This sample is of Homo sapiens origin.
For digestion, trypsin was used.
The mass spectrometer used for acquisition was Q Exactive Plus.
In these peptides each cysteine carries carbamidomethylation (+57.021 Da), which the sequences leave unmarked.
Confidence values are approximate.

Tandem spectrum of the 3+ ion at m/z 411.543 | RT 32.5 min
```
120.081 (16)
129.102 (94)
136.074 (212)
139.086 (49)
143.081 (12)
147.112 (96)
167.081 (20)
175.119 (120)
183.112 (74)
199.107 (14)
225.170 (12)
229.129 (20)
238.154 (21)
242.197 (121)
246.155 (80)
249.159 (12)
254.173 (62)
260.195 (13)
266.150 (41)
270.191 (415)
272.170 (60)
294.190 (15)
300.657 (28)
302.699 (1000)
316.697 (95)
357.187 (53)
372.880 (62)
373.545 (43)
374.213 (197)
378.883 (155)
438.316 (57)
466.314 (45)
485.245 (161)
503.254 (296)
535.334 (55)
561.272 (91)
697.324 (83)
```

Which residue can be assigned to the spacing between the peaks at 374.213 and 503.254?
The gap amounts to 129.041; the matching residue is glutamate (E) at residue mass 129.043.

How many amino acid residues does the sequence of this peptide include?
Number of residues: 10.

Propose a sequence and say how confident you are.
RIPVS[Phospho]PEQAR (confidence 99%)

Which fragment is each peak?
y_1 (175.12) | y_2-17 (229.13) | a_2 (242.20) | y_2 (246.16) | b_2 (270.19) | y_5(2+) (300.66) | b_6-98(2+) (316.70) | y_3-17 (357.19) | y_3 (374.21) | p-98(3+) (378.88) | a_4 (438.32) | b_4 (466.31) | y_4-18 (485.25) | y_4 (503.25) | b_5-98 (535.33)

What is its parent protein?
Actin-related protein 8 (ACTR8, Q9H981), residues 128 to 137.

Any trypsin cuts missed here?
Yes, 1; the enzyme did not cut after R1.